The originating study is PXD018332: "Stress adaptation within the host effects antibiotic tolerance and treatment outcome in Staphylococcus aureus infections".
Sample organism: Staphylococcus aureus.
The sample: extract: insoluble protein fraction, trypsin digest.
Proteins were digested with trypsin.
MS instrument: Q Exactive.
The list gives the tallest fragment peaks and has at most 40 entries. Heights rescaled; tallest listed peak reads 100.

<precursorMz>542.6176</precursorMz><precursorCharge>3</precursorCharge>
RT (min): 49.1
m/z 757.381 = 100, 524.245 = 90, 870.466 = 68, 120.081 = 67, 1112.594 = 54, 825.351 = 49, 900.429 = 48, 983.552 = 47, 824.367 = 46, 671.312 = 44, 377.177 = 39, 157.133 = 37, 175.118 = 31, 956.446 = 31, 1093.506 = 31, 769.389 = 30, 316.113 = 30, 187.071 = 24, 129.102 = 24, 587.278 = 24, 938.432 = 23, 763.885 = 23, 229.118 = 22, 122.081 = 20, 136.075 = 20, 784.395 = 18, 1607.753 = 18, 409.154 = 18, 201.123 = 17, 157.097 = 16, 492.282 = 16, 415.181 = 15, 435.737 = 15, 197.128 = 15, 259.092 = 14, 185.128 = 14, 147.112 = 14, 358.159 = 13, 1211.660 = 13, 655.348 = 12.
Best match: VGEEVEIIGLHDTSK
Confidence: firm, 99%
Mods: none
Chemical formula: C70H116N18O26
Calculated mass: 1624.8308 Da
Explained intensity: 38%
Taxon: Staphylococcus aureus
Order taken from the database: G9-L10, H11-S14
What each peak is: 129.10 = a2 | 147.11 = y1 | 157.10 = b2 | 316.11 = internal GEE | 358.16 = internal EEV | 415.18 = b4 | 435.74 = y8(2+) | 492.28 = y9(2+) | 587.28 = y5 | 757.38 = y7 | 763.89 = y14(2+) | 870.47 = y8 | 983.55 = y9 | 1112.59 = y10 | 1211.66 = y11